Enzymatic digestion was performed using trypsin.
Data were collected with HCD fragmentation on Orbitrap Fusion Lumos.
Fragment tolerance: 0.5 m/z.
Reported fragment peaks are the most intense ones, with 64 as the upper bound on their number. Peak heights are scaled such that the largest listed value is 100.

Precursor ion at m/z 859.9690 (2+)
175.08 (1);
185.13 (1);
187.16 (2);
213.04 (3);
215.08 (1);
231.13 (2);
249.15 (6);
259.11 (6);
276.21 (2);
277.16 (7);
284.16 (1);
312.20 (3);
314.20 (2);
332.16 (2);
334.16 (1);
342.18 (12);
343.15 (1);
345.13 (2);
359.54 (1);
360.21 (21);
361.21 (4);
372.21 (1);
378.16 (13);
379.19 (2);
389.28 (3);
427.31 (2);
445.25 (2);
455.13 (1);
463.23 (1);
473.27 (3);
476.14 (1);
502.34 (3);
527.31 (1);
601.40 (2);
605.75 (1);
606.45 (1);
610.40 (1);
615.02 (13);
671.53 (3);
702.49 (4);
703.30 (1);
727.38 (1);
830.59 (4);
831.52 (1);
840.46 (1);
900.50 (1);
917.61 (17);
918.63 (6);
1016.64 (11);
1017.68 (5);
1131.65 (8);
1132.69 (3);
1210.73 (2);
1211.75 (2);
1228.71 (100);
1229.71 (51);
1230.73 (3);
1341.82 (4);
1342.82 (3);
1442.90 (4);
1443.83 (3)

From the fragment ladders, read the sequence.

A neutral mass of 1717.923 Da follows from the precursor at m/z 859.9690 with charge 2+.

y series, reading in from the C-terminus, initial value water plus a proton (19.018):
y2 276.21: +257.19 = possibly A + W, or C(+57.02) + P, or E + K/Q, or R + T
y3 389.28: +113.07 = L/I
y4 502.34: +113.06 = L/I
y5 601.40: +99.06 = V
y6 702.49: +101.09 = T
y7 830.59: +128.10 = K/Q
y8 917.61: +87.02 = S
y9 1016.64: +99.03 = V
y10 1131.65: +115.01 = D
y11 1228.71: +97.06 = P
y12 1341.82: +113.11 = L/I
y13 1442.90: +101.08 = T
From: last y ion; to: whole peptide (MH+); difference: 276.03 = possibly E + F, or E + M(+15.99), or L/I + Y

b ions: N-terminus first, starting mass one proton (1.007):
b2 277.16: +276.15 = possibly E + F, or E + M(+15.99), or L/I + Y
b3 378.16: +101.00 = T
b(n) 1443.83: +1065.67 = a stretch that the mass alone does not identify
Subtract the last b ion from the whole peptide (MH+, less water): 257.09 = possibly A + W, or C(+57.02) + P, or E + K/Q, or R + T

Combined: <gap 276.15>TLPDVS(K/Q)TVLL<gap 257.19>. These steps give only the mass of each gap. Read L as L or I.

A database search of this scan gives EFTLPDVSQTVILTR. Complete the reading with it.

276.15: EF, 276.111 by calculation
257.19: TR, 257.149 by calculation
The whole peptide comes to 1717.925 Da, against 1717.923 measured.

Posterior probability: 99%
Peak annotations:
276.21  y2
389.28  y3
502.34  y4
601.40  y5
702.49  y6
830.59  y7
917.61  y8
1016.64  y9
1131.65  y10
1228.71  y11
615.02  y11++
1341.82  y12
671.53  y12++
1442.90  y13
277.16  b2
378.16  b3
1443.83  b13
1210.73  y11-H2O
259.11  b2-H2O
360.21  b3-H2O
473.27  b4-H2O
249.15  a2
379.19  b3 iso1
831.52  y7 iso1
918.63  y8 iso1
1017.68  y9 iso1
1132.69  y10 iso1
1229.71  y11 iso1
1342.82  y12 iso1